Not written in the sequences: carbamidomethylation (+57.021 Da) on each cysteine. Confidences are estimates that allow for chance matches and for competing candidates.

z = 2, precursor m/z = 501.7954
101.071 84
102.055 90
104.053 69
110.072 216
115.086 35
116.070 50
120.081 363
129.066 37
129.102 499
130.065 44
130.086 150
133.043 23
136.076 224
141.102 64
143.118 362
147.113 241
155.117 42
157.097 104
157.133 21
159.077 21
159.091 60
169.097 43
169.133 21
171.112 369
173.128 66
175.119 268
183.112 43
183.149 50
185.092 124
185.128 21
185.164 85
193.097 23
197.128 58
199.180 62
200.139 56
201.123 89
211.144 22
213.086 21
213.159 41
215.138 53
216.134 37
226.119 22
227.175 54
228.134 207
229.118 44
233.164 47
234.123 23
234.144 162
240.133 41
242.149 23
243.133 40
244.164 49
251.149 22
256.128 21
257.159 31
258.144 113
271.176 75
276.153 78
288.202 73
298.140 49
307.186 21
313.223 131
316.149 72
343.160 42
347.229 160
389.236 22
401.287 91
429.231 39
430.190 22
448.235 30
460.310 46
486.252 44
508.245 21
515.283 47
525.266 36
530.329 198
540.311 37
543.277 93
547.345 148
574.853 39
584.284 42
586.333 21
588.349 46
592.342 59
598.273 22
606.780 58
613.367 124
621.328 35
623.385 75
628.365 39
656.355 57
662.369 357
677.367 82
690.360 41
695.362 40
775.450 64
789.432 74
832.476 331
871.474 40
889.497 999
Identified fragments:
- 147.113: y1
- 234.144: y2
- 347.229: y3
- 460.310: y4
- 547.345: y5
- 662.369: y6
- 775.450: y7
- 832.476: y8
- 889.497: y9
- 171.112: b2
- 228.134: b3
- 543.277: b6
- 656.355: b7
- 129.102: y1-H2O
- 130.086: y1-NH3
- 216.134: y2-H2O
- 525.266: b6-H2O
- 143.118: a2
- 200.139: a3
- 515.283: a6
- 628.365: a7
- 173.128: internal SL-CO
- 183.112: internal SL-H2O
- 199.180: internal LL-CO
- 201.123: internal SL
- 227.175: internal LL
- 229.118: internal IN[Deamidated]
- 298.140: internal IN[Deamidated]S-H2O
- 316.149: internal IN[Deamidated]S
- 343.160: internal GGIN[Deamidated]
- 429.231: internal IN[Deamidated]SL
Likeliest peptide: IGGIN[Deamidated]SLLSK
Confidence in the match: 0.99
Modified residues: deamidation on N5
Elemental formula: C44H79N11O15
Intensity explained: 53%
Bond coverage: 9 of 9
Source protein: Cilia- and flagella-associated protein 70 (CFAP70, Q5T0N1)
Location: 395-404
Organism: Homo sapiens
Measured neutral mass: 1001.576 Da
Order not shown by the fragments: none

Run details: organism=Homo sapiens. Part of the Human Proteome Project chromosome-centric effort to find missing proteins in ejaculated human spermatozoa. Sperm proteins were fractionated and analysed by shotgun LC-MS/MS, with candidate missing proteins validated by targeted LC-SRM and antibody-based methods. Conditions of this sample: material: ejaculated spermatozoa. The digest was prepared with trypsin. For these spectra the fragmentation method was HCD.